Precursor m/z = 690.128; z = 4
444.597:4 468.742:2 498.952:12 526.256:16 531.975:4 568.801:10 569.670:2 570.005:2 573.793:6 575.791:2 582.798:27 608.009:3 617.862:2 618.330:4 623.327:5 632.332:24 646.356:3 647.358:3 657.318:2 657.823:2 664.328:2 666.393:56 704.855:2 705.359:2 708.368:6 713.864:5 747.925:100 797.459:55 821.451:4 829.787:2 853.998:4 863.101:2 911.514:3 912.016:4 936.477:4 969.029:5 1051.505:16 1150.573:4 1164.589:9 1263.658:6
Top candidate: TAVHDAILDDLVYPTEIVGKRIRY (90%)
Modified residues: none; Molecular formula: C125H201N33O37; Explained intensity: 93%; Backbone bonds with an ion: 8 of 23; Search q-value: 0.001; From protein: 40S ribosomal protein S7 (CHLRE_12g498900v5, A8JGI9); Organism: Chlamydomonas reinhardtii; Precursor neutral mass: 2756.483 Da
Fragment annotation: 617.862 (y10²⁺); 666.393 (y11²⁺); 444.597 (y11³⁺); 747.925 (y12²⁺); 498.952 (y12³⁺); 797.459 (y13²⁺); 531.975 (y13³⁺); 853.998 (y14²⁺); 569.670 (y14³⁺); 911.514 (y15²⁺); 608.009 (y15³⁺); 969.029 (y16²⁺); 646.356 (y16³⁺); 708.368 (b7); 821.451 (b8); 936.477 (b9); 468.742 (b9²⁺); 1051.505 (b10); 526.256 (b10²⁺); 1164.589 (b11); 582.798 (b11²⁺); 1263.658 (b12); 632.332 (b12²⁺); 713.864 (b13²⁺); 573.793 (b11-H2O²⁺); 623.327 (b12-H2O²⁺); 704.855 (b13-H2O²⁺); 570.005 (y14³⁺ iso1); 705.359 (b13-H2O²⁺ iso1); 912.016 (y15²⁺ iso1)

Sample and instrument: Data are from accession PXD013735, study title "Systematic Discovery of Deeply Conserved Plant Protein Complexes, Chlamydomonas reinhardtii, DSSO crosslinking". Organism of origin: Chlamydomonas reinhardtii. Co-fractionation and crosslinking mass spectrometry to discover conserved protein complexes in Chlamydomonas reinhardtii. A native cell extract was separated by size exclusion chromatography. Each fraction was crosslinked with DSSO and digested with trypsin or chymotrypsin, and each digest was run twice. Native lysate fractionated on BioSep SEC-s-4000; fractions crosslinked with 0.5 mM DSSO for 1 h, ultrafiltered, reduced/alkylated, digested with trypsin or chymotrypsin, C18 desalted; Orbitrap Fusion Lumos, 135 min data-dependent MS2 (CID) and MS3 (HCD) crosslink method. Recorded for this sample: run type: fraction series; strain: UTEX 90; material: whole-cell native extract; treatment: DSSO crosslinking (0.5 mM, 1 hour); extract: size exclusion chromatography fraction of native extract; fraction: SEC fraction 6. The peptides result from digestion with chymotrypsin. Instrument: Orbitrap Fusion Lumos, CID.